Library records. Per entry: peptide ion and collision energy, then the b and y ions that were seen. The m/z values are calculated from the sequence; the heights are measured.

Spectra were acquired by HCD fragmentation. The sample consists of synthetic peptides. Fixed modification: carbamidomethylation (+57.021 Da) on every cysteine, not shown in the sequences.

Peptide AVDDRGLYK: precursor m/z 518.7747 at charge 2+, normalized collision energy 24
147.113	53	y_1
171.113	32	b_2
286.140	11	b_3
310.176	36	y_2
318.695	6	y_5 2+
376.208	77	y_6 2+
401.167	19	b_4
433.722	29	y_7 2+
480.282	5	y_4
483.256	25	y_8 2+
557.268	4	b_5
614.289	2	b_6
636.383	30	y_5
727.373	63	b_7
751.410	15	y_6
866.437	73	y_7
890.437	100	b_8
965.505	2	y_8

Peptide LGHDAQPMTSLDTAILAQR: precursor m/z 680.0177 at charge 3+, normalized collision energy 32
171.113	7	b_2
175.119	37	y_1
303.178	14	y_2
308.172	7	b_3
311.651	6	b_6 2+
360.177	45	b_7 2+
374.215	52	y_3
423.199	6	b_4
425.697	16	b_8 2+
476.221	13	b_9 2+
487.299	70	y_4
494.236	17	b_5
600.383	77	y_5
622.294	100	b_6
633.793	5	b_12 2+
671.420	58	y_6
684.317	10	b_13 2+
772.468	61	y_7
832.919	5	b_16 2+
850.388	16	b_8
887.495	96	y_8
932.467	7	b_18 2+
951.435	11	b_9
1000.579	20	y_9
1038.467	10	b_10
1087.611	24	y_10
1188.658	31	y_11

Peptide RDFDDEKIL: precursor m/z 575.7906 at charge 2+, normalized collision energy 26
132.102	2	y_1
245.186	20	y_2
272.135	1	b_2
373.281	3	y_3
419.204	1	b_3
453.701	15	b_7 2+
502.324	6	y_4
510.243	100	b_8 2+
534.231	9	b_4
617.350	2	y_5
649.258	32	b_5
778.300	65	b_6
906.395	64	b_7
1019.479	1	b_8

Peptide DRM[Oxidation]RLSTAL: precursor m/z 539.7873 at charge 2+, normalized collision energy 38
132.102	100	y_1
203.139	78	y_2
272.135	21	b_2
288.140	13	b_4 2+
304.187	5	y_3
388.198	4	b_6 2+
391.219	4	y_4
419.171	2	b_3
438.721	5	b_7 2+
474.240	14	b_8 2+
482.274	50	y_8 2+
660.404	32	y_6
807.439	6	y_7

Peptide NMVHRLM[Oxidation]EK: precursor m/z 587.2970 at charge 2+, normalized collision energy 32
147.113	100	y_1
246.091	92	b_2
345.159	28	b_3
415.221	27	y_6 2+
464.755	22	y_7 2+
482.218	16	b_4
514.244	17	b_8 2+
530.276	39	y_8 2+
536.275	22	y_4
638.319	22	b_5
692.376	31	y_5
829.435	56	y_6
928.503	63	y_7

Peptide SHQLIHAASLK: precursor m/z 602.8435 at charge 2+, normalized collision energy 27
147.113	32	y_1
225.098	100	b_2
260.197	7	y_2
347.229	10	y_3
353.157	36	b_3
394.214	3	b_7 2+
418.266	6	y_4
429.733	6	b_8 2+
466.241	21	b_4
473.249	12	b_9 2+
490.798	6	y_9 2+
529.791	19	b_10 2+
559.327	27	y_10 2+
579.325	20	b_5
626.362	35	y_6
716.384	5	b_6
739.446	25	y_7
852.530	38	y_8
858.458	17	b_8
945.490	4	b_9
980.589	60	y_9

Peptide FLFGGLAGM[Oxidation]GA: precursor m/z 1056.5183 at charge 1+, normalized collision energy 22
294.112	5	y_3
422.170	35	y_5
522.271	11	b_5
535.254	17	y_6
592.276	31	y_7
635.355	48	b_6
649.297	73	y_8
706.392	99	b_7
763.414	34	b_8
796.366	91	y_9
909.450	6	y_10
910.449	100	b_9
967.471	33	b_10

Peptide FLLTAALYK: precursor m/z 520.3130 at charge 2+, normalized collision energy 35
147.113	18	y_1
261.160	68	b_2
310.176	30	y_2
423.260	16	y_3
494.297	11	y_4
565.334	22	y_5
666.382	51	y_6
779.466	100	y_7
892.550	12	y_8

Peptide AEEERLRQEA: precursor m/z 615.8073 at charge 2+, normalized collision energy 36
201.087	35	b_2
330.130	6	b_3
386.725	16	y_6 2+
442.733	13	b_7 2+
451.246	30	y_7 2+
503.257	8	y_4
506.762	6	b_8 2+
515.767	30	y_8 2+
571.283	15	b_9 2+
580.289	100	y_9 2+
615.273	10	b_5
728.357	3	b_6
884.458	14	b_7